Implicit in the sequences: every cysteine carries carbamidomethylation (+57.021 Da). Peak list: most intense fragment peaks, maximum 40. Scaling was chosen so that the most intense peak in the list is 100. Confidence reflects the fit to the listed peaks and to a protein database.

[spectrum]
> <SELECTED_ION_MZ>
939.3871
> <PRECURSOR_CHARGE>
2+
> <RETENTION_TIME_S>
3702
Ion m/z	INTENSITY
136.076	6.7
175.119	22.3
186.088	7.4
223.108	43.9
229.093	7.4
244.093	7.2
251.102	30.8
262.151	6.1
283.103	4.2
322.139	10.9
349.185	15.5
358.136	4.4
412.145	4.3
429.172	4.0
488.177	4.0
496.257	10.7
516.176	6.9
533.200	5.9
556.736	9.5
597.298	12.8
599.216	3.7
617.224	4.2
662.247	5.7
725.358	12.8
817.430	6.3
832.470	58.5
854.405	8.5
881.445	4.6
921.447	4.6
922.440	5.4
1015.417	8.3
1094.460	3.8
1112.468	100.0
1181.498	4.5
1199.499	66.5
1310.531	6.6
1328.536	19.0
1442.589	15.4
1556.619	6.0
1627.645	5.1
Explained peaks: nothing assigned
Best match: no peptide assigned
Precursor neutral mass: 1876.760 Da

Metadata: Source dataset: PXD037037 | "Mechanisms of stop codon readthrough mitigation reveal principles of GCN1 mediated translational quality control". The study's record names Caenorhabditis elegans and Homo sapiens. Digestion protease: trypsin. Which instrument and fragmentation? Q Exactive HF and HCD.